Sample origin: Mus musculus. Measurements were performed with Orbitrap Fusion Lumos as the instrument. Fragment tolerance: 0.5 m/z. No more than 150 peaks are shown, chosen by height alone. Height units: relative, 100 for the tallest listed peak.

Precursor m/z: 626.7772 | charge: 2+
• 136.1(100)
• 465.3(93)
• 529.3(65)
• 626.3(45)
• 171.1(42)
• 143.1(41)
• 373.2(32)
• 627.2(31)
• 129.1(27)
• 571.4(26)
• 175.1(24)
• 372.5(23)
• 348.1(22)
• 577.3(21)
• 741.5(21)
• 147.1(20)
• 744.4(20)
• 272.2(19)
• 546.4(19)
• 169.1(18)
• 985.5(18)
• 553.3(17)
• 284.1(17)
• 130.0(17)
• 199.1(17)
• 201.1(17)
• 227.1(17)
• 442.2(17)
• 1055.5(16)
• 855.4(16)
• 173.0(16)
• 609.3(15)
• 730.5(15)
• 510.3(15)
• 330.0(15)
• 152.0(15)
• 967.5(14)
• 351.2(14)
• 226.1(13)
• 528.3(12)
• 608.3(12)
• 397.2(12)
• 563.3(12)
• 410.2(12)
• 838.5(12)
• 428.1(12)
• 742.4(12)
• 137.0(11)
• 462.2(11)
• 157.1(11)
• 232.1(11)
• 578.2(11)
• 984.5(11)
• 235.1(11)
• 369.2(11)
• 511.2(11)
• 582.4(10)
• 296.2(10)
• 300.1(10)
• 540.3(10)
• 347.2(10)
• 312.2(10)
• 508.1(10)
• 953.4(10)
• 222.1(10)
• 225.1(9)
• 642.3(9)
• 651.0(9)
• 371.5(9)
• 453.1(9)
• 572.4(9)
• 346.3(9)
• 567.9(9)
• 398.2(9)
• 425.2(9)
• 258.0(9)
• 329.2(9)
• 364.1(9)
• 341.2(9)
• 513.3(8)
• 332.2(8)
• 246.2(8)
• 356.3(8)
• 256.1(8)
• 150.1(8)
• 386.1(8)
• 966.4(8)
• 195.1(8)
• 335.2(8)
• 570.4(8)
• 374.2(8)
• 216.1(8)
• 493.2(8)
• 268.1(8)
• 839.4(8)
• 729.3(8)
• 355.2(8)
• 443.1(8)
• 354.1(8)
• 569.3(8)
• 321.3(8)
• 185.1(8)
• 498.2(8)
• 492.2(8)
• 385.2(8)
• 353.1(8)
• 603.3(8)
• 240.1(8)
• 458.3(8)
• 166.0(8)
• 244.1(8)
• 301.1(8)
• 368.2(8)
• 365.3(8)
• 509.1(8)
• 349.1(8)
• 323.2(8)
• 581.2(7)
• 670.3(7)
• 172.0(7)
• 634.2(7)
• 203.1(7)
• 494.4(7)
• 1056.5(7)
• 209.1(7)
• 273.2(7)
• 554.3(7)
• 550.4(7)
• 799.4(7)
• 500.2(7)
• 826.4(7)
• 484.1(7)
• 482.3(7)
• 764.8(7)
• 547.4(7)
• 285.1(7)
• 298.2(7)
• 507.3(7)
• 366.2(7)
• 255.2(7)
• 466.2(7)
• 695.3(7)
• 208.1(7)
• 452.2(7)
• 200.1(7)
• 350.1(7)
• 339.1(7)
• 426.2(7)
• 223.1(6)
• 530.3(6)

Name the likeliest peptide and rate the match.
1. VAENGLES(+79.97)PEK [99%]

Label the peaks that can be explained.
* 171.1 = b2
* 143.1 = a2
* 373.2 = y3
* 129.1 = y1-H2O
* 571.4 = y5-H3PO4
* 741.5 = y7-H3PO4
* 147.1 = y1
* 272.2 = a3
* 442.2 = y4-H3PO4
* 1055.5 = y10-H3PO4
* 855.4 = y8-H3PO4
* 397.2 = b4-NH3
* 742.4 = y7-H3PO4 iso1
* 984.5 = y9-H3PO4
* 300.1 = b3
* 540.3 = y4
* 953.4 = y8
* 453.1 = b5-H2O
* 572.4 = y5-H3PO4 iso1
* 386.1 = a4
* 374.2 = y3 iso1
* 355.2 = y3-H2O
* 1056.5 = y10-H3PO4 iso1
* 695.3 = b7-H2O

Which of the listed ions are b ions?
b2 and b3.

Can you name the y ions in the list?
y1, y3, y4 and y8.

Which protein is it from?
Serine/threonine-protein kinase LMTK3 (Lmtk3, Q5XJV6), residues 940 to 950.

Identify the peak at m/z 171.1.
m/z 171.1 represents b2, namely the first 2 residues (VA), charge 1+.